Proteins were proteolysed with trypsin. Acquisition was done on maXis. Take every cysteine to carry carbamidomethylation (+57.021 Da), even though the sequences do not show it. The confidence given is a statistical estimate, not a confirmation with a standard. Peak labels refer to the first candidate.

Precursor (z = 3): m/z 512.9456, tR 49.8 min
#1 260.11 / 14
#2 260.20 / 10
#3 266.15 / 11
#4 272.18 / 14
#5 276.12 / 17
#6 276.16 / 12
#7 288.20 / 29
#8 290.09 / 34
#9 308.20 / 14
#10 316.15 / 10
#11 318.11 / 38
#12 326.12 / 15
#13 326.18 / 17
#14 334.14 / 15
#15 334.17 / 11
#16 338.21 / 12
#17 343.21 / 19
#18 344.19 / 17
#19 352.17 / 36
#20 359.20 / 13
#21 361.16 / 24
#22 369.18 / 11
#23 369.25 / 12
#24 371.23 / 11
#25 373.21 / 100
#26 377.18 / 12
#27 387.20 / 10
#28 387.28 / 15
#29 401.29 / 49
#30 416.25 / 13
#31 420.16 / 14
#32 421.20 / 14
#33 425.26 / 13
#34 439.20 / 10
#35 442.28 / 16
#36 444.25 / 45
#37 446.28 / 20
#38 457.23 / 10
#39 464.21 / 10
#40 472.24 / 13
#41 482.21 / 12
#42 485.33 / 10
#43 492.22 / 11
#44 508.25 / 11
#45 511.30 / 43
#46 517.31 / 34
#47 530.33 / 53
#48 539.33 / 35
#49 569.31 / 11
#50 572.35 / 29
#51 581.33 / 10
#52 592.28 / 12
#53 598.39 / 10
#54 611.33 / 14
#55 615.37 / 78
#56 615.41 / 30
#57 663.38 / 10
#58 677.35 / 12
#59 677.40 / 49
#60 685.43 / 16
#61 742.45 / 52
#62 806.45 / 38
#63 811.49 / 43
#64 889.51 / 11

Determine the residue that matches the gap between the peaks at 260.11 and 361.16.
With a residue mass of 101.05, threonine (T) matches the gap of 101.05.

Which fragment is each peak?
288.20	y2 +LR
401.29	y3 +L
530.33	y4 +E
677.40	y5 +F
806.45	y6 +E
260.11	b2 +MQ
361.16	b3 +T

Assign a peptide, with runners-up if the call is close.
- MQTLEKEFELLR	very high

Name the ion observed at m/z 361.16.
m/z 361.16 is assigned as b3, that is, the first 3 residues (MQT), charge 1+.

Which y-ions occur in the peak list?
y2, y3, y4, y5 and y6.

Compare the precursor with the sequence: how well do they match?
The computed m/z is 512.9412; the error is therefore +8.6 ppm.